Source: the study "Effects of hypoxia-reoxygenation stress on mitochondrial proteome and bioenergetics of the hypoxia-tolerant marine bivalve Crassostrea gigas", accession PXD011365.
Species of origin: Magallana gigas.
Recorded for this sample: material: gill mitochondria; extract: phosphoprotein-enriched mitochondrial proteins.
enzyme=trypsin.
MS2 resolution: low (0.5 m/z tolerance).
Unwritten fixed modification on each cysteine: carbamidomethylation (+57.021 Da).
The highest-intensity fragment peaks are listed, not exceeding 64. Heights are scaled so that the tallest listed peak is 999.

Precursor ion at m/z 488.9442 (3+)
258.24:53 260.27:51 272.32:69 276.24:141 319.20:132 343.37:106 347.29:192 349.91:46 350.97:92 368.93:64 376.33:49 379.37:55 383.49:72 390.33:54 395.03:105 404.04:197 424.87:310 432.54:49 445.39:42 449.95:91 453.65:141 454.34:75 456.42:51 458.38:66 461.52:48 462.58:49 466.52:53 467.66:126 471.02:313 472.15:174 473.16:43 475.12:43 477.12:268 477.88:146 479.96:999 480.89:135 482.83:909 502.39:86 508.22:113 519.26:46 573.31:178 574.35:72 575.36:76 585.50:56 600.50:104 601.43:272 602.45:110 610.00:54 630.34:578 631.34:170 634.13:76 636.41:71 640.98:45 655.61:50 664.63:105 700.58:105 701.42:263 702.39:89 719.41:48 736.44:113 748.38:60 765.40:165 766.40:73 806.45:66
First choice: HQIEQEVVNIKK
Confidence in the match: high
Modifications: none; Molecular formula: C64H109N19O20; Precursor error: +0.8 ppm; Share of listed intensity explained: 15%; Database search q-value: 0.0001
Annotated peaks:
258.24 53 n/a
260.27 51 n/a
272.32 69 n/a
276.24 141 n/a
319.20 132 n/a
343.37 106 n/a
347.29 192 n/a
349.91 46 n/a
350.97 92 y6++
368.93 64 n/a
376.33 49 n/a
379.37 55 b3+
383.49 72 n/a
390.33 54 n/a
395.03 105 n/a
404.04 197 n/a
424.87 310 n/a
432.54 49 n/a
445.39 42 n/a
449.95 91 n/a
453.65 141 n/a
454.34 75 n/a
456.42 51 n/a
458.38 66 n/a
461.52 48 n/a
462.58 49 n/a
466.52 53 n/a
467.66 126 n/a
471.02 313 n/a
472.15 174 n/a
473.16 43 n/a
475.12 43 n/a
477.12 268 n/a
477.88 146 n/a
479.96 999 n/a
480.89 135 n/a
482.83 909 n/a
502.39 86 y4+
508.22 113 b4+
519.26 46 n/a
573.31 178 n/a
574.35 72 n/a
575.36 76 n/a
585.50 56 n/a
600.50 104 y10++
601.43 272 y5+
602.45 110 y5+ isotope
610.00 54 n/a
630.34 578 n/a
631.34 170 n/a
634.13 76 n/a
636.41 71 b5+
640.98 45 n/a
655.61 50 n/a
664.63 105 y11++
700.58 105 y6+
701.42 263 n/a
702.39 89 n/a
719.41 48 n/a
736.44 113 n/a
748.38 60 n/a
765.40 165 b6+
766.40 73 b6+ isotope
806.45 66 n/a